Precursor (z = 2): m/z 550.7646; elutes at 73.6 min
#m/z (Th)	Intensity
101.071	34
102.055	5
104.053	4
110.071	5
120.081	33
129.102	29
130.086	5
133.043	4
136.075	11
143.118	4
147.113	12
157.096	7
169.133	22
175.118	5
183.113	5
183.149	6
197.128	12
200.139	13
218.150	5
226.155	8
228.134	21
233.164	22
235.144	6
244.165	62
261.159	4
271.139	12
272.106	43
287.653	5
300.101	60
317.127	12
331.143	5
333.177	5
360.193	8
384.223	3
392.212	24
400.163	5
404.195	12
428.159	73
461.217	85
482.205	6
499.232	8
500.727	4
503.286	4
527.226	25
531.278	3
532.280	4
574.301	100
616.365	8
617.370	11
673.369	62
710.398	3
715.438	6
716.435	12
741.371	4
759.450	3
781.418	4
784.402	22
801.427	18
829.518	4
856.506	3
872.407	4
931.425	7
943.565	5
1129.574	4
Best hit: C(+39.99)GVQVIGC(+57.02)PK, 70%; or other, 30%
Neutral mass: 1099.515 Da
Annotation: 101.071 is immonium Q, 129.102 is y(1)-H2O, 130.086 is y(1)-NH3, 133.043 is immonium C(cam), 147.113 is y(1), 157.096 is int GV, 200.139 is int VQ-CO, 226.155 is y(2)-H2O, 228.134 is int VQ, 244.165 is y(2), 272.106 is a(3), 287.653 is y(5)++, 300.101 is b(3), 331.143 is int IGC(+57.02), 384.223 is int GVQV, 400.163 is a(4), 404.195 is y(3), 428.159 is b(4), 461.217 is y(4), 499.232 is a(5), 527.226 is b(5), 574.301 is y(5), 673.369 is y(6), 784.402 is y(7)-NH3, 801.427 is y(7)

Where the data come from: Cleaved with trypsin. The peptide ions were fragmented by HCD; the mass spectrometer was Orbitrap Exploris 480.